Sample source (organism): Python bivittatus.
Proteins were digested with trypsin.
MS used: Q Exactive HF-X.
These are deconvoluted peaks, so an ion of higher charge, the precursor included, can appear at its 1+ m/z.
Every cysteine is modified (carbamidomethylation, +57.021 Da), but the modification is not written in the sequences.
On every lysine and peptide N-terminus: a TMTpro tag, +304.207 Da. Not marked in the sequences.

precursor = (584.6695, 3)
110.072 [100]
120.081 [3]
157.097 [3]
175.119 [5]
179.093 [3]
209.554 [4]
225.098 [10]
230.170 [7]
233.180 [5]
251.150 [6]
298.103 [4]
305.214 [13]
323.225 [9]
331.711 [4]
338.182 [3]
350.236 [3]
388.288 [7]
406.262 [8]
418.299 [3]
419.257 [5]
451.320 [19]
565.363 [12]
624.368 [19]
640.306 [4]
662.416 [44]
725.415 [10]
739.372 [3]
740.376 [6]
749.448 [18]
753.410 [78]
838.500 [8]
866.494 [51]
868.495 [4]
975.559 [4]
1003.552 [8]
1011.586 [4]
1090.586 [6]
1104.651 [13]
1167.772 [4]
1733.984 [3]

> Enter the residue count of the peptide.
Number of residues: 10.

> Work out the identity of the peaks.
mz,ion
110.072,imm. H
120.081,imm. F
225.098,int HS
251.150,int LH
305.214,cleaved tag
331.711,y3 2+
338.182,int LHS
406.262,b1
451.320,y1
565.363,y2
624.368,b3
662.416,y3
725.415,a4
749.448,y4
753.410,b4
838.500,a5
866.494,b5
868.495,y5-H2O
975.559,a6
1003.552,b6
1090.586,b7

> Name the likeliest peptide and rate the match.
{"TFAELHSPNK": 0.99}

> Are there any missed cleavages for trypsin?
The peptide contains none.